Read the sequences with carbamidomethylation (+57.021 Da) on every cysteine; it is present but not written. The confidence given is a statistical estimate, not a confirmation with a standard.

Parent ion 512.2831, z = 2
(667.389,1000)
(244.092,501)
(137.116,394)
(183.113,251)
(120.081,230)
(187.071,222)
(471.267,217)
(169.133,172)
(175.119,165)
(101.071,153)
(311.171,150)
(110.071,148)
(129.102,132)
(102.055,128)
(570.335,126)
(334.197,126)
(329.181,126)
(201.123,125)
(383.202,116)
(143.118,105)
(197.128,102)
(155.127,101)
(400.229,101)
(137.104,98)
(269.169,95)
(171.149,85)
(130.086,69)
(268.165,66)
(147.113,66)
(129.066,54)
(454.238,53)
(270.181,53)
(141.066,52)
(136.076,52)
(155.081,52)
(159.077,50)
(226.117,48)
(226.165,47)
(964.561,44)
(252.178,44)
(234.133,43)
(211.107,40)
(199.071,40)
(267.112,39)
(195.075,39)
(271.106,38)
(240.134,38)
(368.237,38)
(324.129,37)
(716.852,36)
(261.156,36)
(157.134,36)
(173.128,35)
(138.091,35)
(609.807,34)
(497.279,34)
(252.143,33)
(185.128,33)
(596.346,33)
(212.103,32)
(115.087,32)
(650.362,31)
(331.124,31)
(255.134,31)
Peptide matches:
- ADGLPVAPQR 99%
Monoisotopic mass: 1022.5509 Da
Matched intensity: 42%
Backbone bonds with an ion: 7 of 9
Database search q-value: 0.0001
Taxon: Homo sapiens
Neutral mass: 1022.552 Da
Order not fixed by the main ion series: A1-D2, P8-Q9
Annotation: {"Imm-Q": 101.071, "a2": 159.077, "y1": 175.119, "b2": 187.071, "b3": 244.092, "int. GLP": 268.165, "y6 2+": 334.197, "y3-NH3": 383.202, "y3": 400.229, "y4": 471.267, "y5": 570.335, "y6-NH3": 650.362, "y6": 667.389}

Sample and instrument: The specimen is from Homo sapiens. Sample conditions: strain: HEK293T; material: nuclear extract pull-down; extract: mononucleosome pull-down, in-gel digest; bait: H2AK119ub1 mononucleosome and unmodified H2A mononucleosome mixed. The enzyme used for digestion was trypsin. Recorded with HCD fragmentation (instrument: Q Exactive).